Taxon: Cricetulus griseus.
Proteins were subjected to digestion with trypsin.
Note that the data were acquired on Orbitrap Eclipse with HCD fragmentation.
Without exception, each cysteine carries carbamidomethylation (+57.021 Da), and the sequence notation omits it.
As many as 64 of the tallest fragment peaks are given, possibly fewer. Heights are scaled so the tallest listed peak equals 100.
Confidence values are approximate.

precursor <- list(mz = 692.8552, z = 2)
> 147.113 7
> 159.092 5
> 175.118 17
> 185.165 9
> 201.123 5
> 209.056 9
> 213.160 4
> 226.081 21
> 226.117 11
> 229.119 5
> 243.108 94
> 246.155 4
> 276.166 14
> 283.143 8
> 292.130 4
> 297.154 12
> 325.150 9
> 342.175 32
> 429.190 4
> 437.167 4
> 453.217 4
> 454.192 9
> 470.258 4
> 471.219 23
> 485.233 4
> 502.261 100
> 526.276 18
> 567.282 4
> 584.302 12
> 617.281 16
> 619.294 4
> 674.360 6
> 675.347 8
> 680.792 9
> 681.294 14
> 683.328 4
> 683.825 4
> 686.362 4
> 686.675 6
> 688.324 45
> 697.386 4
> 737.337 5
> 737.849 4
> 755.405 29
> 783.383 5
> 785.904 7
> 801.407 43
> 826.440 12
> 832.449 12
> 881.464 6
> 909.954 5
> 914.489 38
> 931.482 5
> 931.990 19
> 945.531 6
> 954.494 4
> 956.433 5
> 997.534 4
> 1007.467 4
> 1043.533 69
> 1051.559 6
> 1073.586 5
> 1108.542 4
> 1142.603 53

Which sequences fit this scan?
NQVELIADPETR (prob. 0.99)

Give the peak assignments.
mz,ion
175.118,y1
201.123,internal VE-CO
226.081,b2-NH3
229.119,internal VE
243.108,b2
276.166,y2
325.150,b3-NH3
342.175,b3
454.192,b4-NH3
470.258,internal QVEL
471.219,b4
485.233,y4-NH3
502.261,y4
584.302,b5
617.281,y5
688.324,y6
697.386,b6
801.407,y7
914.489,y8
1043.533,y9
1142.603,y10

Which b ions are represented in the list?
b2, b3, b4, b5 and b6.

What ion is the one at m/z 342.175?
Identity of m/z 342.175: b3 - the first 3 residues (NQV), charge 1+.

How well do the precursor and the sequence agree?
The deviation from the calculated m/z of 692.8570 is -2.6 ppm.

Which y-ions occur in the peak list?
y1, y2, y4, y5, y6, y7, y8, y9 and y10.